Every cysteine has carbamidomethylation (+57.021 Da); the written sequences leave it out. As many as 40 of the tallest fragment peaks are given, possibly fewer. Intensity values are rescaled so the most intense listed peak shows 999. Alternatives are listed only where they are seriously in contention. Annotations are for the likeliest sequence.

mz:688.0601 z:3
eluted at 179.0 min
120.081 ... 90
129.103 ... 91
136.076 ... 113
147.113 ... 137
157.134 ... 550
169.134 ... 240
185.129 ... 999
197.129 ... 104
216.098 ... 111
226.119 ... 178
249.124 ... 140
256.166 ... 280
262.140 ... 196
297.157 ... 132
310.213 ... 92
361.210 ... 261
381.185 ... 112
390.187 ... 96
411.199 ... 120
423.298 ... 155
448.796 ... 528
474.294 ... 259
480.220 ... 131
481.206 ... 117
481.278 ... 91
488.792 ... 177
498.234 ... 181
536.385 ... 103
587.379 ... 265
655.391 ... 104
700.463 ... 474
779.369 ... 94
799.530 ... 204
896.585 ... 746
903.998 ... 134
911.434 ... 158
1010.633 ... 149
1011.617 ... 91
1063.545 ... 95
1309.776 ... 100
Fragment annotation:
mz,ion
147.113,y1
262.140,y2
361.210,y3
474.294,y4
587.379,y5
700.463,y6
799.530,y7
896.585,y8
448.796,y8++
1010.633,y9
1309.776,y12
655.391,y12++
903.998,y18++
185.129,b2
256.166,b3
481.278,b6
129.103,y1-H2O
157.134,a2
169.134,internal PV-CO
197.129,internal PV
216.098,internal TN
226.119,internal APG
297.157,internal APGA
310.213,internal PVI
411.199,internal PGAAN
423.298,internal PVIL
498.234,internal PGAANS
536.385,internal PVILI
Putative IDs:
1. ALAPGAANSPTTNPVILIVDK | 0.99
Molecular formula: C92H156N24O29
Calculated mass: 2061.1470 Da
Neutral mass: 2061.158 Da

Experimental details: The sample was obtained from Homo sapiens. The peptide ions were fragmented by HCD.